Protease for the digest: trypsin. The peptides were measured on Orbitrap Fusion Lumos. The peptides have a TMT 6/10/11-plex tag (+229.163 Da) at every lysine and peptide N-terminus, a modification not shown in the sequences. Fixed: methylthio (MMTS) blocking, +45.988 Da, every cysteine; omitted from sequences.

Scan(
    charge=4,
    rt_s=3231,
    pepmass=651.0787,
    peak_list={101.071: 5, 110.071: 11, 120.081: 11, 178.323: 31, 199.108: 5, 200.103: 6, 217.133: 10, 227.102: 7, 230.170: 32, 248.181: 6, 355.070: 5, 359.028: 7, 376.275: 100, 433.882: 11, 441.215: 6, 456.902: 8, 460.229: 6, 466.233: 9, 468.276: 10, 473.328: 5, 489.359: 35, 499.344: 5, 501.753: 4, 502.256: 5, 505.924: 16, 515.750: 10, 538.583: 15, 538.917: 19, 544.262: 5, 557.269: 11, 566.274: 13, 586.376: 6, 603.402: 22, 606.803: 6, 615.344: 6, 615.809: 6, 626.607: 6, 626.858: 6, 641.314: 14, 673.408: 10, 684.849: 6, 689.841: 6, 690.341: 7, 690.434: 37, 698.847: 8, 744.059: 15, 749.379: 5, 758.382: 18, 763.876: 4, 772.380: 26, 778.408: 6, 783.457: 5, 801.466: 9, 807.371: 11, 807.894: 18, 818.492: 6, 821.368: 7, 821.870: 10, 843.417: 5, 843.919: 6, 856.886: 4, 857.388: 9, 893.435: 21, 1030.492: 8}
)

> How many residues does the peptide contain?
Peptide length = 18 residues.

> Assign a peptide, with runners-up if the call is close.
THFYDHTVS(+79.97)PFAAQSNIK
ID confidence: 0.90
Not ruled out: THFYDHT(+79.97)VSPFAAQSNIK, 0.05

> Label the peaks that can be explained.
101.071: imm(Q), 110.071: imm(H), 120.081: imm(F), 200.103: int(AQ), 230.170: tag ion, 376.275: y1, 468.276: b2, 489.359: y2, 515.750: b6²⁺, 557.269: b7-H2O²⁺, 566.274: b7²⁺, 586.376: y3-NH3, 603.402: y3, 606.803: b8-H2O²⁺, 615.344: b3, 615.809: b8²⁺, 673.408: y4-NH3, 690.434: y4, 698.847: b10-H3PO4²⁺, 772.380: b11-H3PO4²⁺, 778.408: b4, 801.466: y5-NH3, 807.894: b12-H3PO4²⁺, 818.492: y5, 821.368: b11²⁺, 821.870: b11²⁺+i, 843.417: b13-H3PO4²⁺, 843.919: b13-H3PO4²⁺+i, 856.886: b12²⁺, 857.388: b12²⁺+i, 893.435: b5, 1030.492: b6